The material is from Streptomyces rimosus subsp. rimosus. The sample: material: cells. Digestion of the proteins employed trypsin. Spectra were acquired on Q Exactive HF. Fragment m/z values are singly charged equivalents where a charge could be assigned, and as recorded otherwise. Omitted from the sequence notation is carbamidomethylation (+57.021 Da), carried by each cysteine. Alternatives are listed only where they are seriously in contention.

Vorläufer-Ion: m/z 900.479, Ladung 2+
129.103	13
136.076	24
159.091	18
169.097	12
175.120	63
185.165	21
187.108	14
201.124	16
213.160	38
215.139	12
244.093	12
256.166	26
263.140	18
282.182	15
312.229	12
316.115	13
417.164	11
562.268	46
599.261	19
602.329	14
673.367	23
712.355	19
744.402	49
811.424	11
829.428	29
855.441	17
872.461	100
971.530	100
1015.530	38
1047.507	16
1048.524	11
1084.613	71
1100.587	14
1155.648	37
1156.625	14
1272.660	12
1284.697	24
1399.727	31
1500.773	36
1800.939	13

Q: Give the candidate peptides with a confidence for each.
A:
  VSITDEALVQAAQLADR, almost certain, 99%

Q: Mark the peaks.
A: 175.12 = y1 | 602.33 = y5 | 673.37 = y6 | 744.40 = y7 | 872.46 = y8 | 971.53 = y9 | 1084.61 = y10 | 1155.65 = y11 | 1284.70 = y12 | 1399.73 = y13 | 1500.77 = y14 | 187.11 = b2 | 829.43 = b8 | 855.44 = y8-NH3 | 169.10 = b2-H2O | 282.18 = b3-H2O | 811.42 = b8-H2O | 185.17 = internal LV-CO | 201.12 = internal SI | 213.16 = internal LV | 215.14 = internal IT | 316.12 = internal DEA | 417.16 = internal TDEA

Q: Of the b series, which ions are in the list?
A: b2 and b8.

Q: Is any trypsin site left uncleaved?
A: None present.

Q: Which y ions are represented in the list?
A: y1, y5, y6, y7, y8, y9, y10, y11, y12, y13 and y14.